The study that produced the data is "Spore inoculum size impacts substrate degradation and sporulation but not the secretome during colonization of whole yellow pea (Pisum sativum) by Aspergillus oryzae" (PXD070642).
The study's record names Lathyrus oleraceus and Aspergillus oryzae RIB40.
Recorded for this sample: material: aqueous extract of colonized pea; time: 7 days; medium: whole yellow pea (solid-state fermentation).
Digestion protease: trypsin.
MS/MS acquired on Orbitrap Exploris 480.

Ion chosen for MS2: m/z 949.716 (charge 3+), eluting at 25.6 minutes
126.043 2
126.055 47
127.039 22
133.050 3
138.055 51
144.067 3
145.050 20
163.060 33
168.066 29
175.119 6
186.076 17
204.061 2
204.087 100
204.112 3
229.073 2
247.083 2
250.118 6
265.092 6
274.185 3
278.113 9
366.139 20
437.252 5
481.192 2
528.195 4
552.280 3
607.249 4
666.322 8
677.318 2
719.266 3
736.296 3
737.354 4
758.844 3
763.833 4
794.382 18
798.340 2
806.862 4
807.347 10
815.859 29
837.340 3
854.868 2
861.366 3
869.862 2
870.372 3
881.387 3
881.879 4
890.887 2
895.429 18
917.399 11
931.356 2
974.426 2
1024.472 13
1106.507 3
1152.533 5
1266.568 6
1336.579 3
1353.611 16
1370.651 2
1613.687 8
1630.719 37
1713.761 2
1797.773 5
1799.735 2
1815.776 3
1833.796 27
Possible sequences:
- N(HexNAc2Hex5)YSNQETGANDYVR | fairly confident
PTMs: an N-glycan of composition HexNAc2Hex5 on N1 | Monoisotopic mass: 2846.1248 Da | Cleavages seen: 13 of 13 | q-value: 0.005 | From protein: Acid phosphatase (AO090011000300, Q2U0U6)
Interpreted peaks:
ion	m/z
HexNAc fragment	138.055
HexNAc fragment	144.067
HexNAc-2H2O	168.066
y1	175.119
HexNAc-H2O	186.076
HexNAc	204.087
a2	250.118
y2	274.185
b2	278.113
HexHexNAc	366.139
y3	437.252
Hex2HexNAc	528.195
y4	552.280
b5	607.249
y5	666.322
b6-NH3	719.266
b6	736.296
y6	737.354
y13²⁺	758.844
y7	794.382
Y0²⁺	815.859
b7	837.340
y8	895.429
Y1²⁺	917.399
y9	1024.472
y10	1152.533
y11	1266.568
y12-NH3	1336.579
y12	1353.611
Y0	1630.719
Y1	1833.796